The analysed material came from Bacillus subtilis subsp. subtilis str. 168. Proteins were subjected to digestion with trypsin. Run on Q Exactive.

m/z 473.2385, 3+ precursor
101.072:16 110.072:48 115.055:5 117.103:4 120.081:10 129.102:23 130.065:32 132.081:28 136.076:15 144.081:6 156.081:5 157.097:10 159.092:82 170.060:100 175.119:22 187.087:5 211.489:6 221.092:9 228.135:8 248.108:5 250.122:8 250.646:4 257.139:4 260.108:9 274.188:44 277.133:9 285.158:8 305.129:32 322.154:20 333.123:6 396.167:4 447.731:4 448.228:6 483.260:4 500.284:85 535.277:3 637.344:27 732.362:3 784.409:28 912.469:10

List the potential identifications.
* WYGVQFHPEVR, confident

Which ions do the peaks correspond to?
Q immonium 101.072 | H immonium 110.072 | F immonium 120.081 | int(GV-CO) 129.102 | Y immonium 136.076 | int(GV) 157.097 | W immonium 159.092 | y1 175.119 | int(YG) 221.092 | int(VQ) 228.135 | y4++ 250.646 | y2 274.188 | int(GVQ) 285.158 | a2 322.154 | y7-H2O++ 447.731 | y7-NH3++ 448.228 | y4-NH3 483.260 | y4 500.284 | y5 637.344 | y6 784.409 | y7 912.469

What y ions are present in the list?
y1, y2, y4, y5, y6 and y7.

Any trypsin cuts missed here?
There are none.